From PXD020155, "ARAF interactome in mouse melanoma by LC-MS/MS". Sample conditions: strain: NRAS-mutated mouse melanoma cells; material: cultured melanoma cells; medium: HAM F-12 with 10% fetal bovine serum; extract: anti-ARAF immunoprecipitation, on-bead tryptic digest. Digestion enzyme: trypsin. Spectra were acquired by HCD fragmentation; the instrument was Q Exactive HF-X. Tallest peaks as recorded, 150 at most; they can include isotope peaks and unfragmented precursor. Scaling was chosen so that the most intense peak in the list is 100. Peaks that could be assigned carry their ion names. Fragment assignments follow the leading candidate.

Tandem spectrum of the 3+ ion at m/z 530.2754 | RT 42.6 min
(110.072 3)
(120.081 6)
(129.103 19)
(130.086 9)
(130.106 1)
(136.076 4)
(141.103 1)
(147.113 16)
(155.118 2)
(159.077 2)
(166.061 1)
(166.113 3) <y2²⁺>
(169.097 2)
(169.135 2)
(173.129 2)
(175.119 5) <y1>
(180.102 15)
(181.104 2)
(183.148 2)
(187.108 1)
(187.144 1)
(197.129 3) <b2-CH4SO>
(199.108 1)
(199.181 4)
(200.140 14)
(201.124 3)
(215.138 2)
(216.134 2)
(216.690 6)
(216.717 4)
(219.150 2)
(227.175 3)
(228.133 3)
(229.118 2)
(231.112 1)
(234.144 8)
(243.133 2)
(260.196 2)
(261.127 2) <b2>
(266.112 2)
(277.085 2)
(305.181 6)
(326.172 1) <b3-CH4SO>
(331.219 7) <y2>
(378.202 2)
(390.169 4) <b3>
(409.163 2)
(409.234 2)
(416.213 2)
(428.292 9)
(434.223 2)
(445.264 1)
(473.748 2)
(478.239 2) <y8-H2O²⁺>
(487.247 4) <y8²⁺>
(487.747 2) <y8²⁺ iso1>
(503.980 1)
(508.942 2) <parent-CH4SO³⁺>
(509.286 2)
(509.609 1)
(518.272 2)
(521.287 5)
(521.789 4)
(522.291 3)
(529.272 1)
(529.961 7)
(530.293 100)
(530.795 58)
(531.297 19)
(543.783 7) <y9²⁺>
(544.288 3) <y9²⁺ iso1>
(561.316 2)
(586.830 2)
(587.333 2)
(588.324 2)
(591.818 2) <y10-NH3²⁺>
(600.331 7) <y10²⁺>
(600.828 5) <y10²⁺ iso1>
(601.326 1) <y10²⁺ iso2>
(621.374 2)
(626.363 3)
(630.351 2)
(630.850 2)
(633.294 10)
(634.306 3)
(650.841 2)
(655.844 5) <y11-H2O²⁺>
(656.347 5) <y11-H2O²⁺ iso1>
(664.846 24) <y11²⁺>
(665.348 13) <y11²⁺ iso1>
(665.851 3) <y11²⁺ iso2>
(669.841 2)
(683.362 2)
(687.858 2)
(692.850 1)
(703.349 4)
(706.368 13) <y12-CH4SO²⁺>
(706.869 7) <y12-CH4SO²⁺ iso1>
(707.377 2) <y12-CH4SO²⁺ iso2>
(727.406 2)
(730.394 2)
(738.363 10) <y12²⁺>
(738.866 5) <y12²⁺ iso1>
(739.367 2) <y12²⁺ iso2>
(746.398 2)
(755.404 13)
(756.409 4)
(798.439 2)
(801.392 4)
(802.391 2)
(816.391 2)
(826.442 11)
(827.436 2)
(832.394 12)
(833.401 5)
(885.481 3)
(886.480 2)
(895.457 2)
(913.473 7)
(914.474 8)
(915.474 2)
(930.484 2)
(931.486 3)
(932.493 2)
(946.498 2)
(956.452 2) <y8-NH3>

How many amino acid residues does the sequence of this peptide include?
Length: 13 residues.

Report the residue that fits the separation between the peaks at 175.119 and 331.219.
The step is 156.100; arginine (R) has residue mass 156.101 and matches it.

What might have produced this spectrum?
IM[+15.9949]ELLGQNEVDRR - secure